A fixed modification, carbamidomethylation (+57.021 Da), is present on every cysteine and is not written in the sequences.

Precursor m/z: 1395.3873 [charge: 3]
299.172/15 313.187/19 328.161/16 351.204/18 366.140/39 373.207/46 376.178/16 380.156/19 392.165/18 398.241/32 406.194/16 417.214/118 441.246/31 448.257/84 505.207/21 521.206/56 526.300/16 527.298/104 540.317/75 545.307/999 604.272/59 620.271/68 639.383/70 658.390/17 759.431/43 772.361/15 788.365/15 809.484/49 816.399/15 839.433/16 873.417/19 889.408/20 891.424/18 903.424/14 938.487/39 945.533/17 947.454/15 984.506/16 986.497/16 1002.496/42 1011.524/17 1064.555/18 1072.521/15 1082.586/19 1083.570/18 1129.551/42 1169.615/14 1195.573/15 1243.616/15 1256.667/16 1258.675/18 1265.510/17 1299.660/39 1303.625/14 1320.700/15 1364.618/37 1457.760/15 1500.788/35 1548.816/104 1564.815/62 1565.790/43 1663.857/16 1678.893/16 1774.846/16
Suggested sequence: IQAQVVGLDSASESQNFEVLEYVLPM[+15.9949]FEVSVTIPPFGK (prob. 0.90)
Molecular formula: C191H295N43O60S
Theoretical neutral mass: 4183.1075 Da
Precursor mass error: +7.8 ppm
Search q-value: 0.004
Organism: Dreissena polymorpha
Peak assignments:
299.172/15[int(AQV)] 313.187/19[b3+] 328.161/16[int(QAQ)] 351.204/18[y3+] 366.140/39[?] 373.207/46[?] 376.178/16[?] 380.156/19[?] 392.165/18[int(PM[+15.9949]F)] 398.241/32[int(AQVV)] 406.194/16[int(LEY)] 417.214/118[?] 441.246/31[b4+] 448.257/84[y4+] 505.207/21[?] 521.206/56[int(PM[+15.9949]FE)] 526.300/16[?] 527.298/104[?] 540.317/75[b5+] 545.307/999[y5+] 604.272/59[?] 620.271/68[int(PM[+15.9949]FEV)] 639.383/70[b6+] 658.390/17[y6+] 759.431/43[y7+] 772.361/15[?] 788.365/15[?] 809.484/49[b8+] 816.399/15[?] 839.433/16[?] 873.417/19[?] 889.408/20[?] 891.424/18[?] 903.424/14[?] 938.487/39[?] 945.533/17[y9+] 947.454/15[?] 984.506/16[?] 986.497/16[?] 1002.496/42[?] 1011.524/17[?] 1064.555/18[b11-H2O+] 1072.521/15[?] 1082.586/19[b11+] 1083.570/18[?] 1129.551/42[?] 1169.615/14[b12+] 1195.573/15[?] 1243.616/15[?] 1256.667/16[?] 1258.675/18[?] 1265.510/17[?] 1299.660/39[?] 1303.625/14[?] 1320.700/15[y12+] 1364.618/37[?] 1457.760/15[?] 1500.788/35[?] 1548.816/104[?] 1564.815/62[y14+] 1565.790/43[?] 1663.857/16[?] 1678.893/16[?] 1774.846/16[b17+]

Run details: The sample was prepared from Dreissena polymorpha. Proteolytic enzyme: trypsin. The instrument used was Q Exactive HF.